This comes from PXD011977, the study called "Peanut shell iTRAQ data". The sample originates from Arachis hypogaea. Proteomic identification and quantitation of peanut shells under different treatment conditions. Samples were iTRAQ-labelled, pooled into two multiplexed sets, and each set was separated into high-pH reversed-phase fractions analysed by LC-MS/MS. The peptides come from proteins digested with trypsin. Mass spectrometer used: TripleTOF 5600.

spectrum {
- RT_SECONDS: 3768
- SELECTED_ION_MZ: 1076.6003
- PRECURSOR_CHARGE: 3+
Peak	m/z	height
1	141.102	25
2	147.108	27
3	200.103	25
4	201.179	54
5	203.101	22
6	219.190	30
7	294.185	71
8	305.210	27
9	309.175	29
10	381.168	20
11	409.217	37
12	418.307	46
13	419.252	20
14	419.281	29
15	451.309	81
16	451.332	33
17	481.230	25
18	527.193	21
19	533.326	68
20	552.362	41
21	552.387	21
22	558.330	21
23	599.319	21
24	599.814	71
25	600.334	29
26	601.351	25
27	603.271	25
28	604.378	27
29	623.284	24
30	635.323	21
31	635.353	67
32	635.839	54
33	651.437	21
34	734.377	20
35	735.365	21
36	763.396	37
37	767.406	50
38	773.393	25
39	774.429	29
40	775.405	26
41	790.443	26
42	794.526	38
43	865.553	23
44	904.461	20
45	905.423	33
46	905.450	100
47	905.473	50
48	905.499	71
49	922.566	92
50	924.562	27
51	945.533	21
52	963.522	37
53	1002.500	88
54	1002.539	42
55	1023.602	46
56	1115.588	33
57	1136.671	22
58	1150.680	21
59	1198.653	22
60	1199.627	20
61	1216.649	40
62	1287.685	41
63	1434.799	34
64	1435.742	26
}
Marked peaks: 905.45 is b6 | 922.57 is y6 | 1002.50 is b7 | 533.33 is b2 | 1023.60 is y7 | 1287.69 is b10 | 552.36 is y2 | 1216.65 is b9 | 1115.59 is b8 | 773.39 is b5-NH3 | 1136.67 is y8 | 1199.63 is b9-NH3
Best hit: [+304.2054]-LN[+0.9840]AGEDPITAFVLSSEAALTGAELTK[+304.2054] 0.75
Neutral mass: 3226.779 Da